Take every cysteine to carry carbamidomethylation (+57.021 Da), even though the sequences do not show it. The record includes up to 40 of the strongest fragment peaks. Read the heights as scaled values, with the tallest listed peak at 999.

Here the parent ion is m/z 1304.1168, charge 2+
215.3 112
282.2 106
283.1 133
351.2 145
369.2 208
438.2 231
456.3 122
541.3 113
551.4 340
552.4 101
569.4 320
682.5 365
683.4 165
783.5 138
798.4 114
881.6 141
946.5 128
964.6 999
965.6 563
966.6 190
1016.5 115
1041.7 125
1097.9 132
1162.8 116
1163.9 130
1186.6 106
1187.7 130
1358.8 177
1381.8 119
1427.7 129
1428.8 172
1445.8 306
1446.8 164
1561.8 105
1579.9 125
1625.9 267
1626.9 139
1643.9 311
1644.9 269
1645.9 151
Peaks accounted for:
- y6, 683.4
- y9, 964.6
- y11, 1162.8
- b8, 798.4
- b10, 1016.5
- b12, 1186.6
- b14, 1358.8
- b15, 1445.8
- b17, 1643.9
- b15-H2O, 1427.7
- b15-NH3, 1428.8
- b17-H2O, 1625.9
- y9 isotope, 965.6
- b15 isotope, 1446.8
- b17-H2O isotope, 1626.9
- b17 isotope, 1644.9
Shortlist:
1. SN(deam)SSGNLHM(ox)AGLTASPTPPSSSIITY	0.50
2. SNSSGN(deam)LHM(ox)AGLTASPTPPSSSIITY	0.35
Too few site-determining ions to place the modification firmly.
Protein: Serine/threonine-protein kinase tousled-like 1 (TLK1, Q9UKI8)
Species: Homo sapiens
Measured neutral mass: 2606.219 Da

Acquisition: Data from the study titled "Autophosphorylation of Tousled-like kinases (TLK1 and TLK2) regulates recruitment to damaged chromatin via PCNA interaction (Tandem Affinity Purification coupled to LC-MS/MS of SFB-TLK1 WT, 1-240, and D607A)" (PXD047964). Species of origin: Homo sapiens. The sample: strain: HEK293T; material: cells; treatment: tandem affinity purification with SFB-TLK1 bait; extract: streptavidin and S-protein affinity purified complexes. Proteolysis was carried out with trypsin. The experiment used Orbitrap Fusion Lumos as its mass spectrometer. Low-resolution MS/MS; allow 0.5 m/z on fragment masses.